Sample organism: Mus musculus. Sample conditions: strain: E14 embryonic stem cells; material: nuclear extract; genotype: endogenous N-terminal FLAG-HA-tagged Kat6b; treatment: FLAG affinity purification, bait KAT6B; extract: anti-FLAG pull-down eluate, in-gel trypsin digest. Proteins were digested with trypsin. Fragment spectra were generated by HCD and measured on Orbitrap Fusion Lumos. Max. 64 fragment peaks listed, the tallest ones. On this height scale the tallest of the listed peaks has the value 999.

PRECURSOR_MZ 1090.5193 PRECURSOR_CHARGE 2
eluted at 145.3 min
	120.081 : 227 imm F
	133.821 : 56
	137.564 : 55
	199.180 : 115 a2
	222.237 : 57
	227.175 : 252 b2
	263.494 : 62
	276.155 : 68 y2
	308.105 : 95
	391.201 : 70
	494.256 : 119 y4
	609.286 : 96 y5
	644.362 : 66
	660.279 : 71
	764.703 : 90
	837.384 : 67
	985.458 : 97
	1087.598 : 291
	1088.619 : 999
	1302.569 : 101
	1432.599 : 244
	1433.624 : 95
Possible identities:
- IIFC[Carbamidomethyl]TLMTSEDFLDAFEK [0.60]